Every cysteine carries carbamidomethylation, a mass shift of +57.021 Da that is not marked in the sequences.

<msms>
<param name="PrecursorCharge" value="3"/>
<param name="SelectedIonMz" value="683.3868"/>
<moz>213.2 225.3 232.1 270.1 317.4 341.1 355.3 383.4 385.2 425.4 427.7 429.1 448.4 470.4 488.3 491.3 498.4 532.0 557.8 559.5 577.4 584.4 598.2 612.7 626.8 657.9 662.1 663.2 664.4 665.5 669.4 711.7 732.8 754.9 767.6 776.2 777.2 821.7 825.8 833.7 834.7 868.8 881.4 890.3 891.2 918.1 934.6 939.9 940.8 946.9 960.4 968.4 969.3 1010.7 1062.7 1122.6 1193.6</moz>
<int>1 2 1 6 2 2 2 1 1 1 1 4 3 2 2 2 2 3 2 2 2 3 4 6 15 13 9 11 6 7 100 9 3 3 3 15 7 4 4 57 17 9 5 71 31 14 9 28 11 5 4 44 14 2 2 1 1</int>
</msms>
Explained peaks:
ion	m/z
y15^2	890.3
y14^2	833.7
y17^2	968.4
y16^2	939.9
y13^2	776.2
y16^3	626.8
b12-H2O^2 or b12-NH3^2	663.2
y8	934.6
y12^2	711.7
b3	270.1
y9^2	532.0
b10^2	557.8
y10	1193.6
Match: IGVLDEGK[Carbamyl]MKLDYILGLK
P(correct): 0.80
Close rivals: nothing close

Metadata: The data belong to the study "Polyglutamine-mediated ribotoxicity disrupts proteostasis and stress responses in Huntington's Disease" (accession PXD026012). Species in the dataset: Homo sapiens and Mus musculus. Conditions of this sample: method: CID, ion trap MS/MS peak list (MaxQuant). The protease here was trypsin. Fragment m/z values are accurate only to about 0.5.